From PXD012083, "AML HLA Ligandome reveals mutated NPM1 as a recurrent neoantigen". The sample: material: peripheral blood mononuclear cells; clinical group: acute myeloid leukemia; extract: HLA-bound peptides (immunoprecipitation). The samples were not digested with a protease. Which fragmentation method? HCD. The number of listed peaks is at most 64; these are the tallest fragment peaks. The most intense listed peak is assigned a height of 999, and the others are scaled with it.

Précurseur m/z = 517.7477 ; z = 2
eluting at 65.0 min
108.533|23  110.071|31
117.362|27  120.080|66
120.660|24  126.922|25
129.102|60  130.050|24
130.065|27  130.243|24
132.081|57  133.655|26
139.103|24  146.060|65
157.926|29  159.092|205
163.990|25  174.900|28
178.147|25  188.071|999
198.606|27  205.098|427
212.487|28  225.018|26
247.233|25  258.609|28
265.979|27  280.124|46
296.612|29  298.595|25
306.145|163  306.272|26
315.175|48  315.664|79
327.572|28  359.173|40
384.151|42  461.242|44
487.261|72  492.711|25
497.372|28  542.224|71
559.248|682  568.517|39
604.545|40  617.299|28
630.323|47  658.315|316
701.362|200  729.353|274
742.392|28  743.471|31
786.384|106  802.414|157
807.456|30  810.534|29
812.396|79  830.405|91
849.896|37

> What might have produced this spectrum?
SAREDVATW, 0.99

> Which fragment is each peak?
559.248 (b5); 205.098 (y1); 658.315 (b6); 729.353 (b7); 159.092 (immonium W); 701.362 (a7); 306.145 (y2); 830.405 (b8); 812.396 (b8-H2O); 542.224 (b5-NH3); 315.175 (b3); 630.323 (a6); 359.173 (y3-H2O)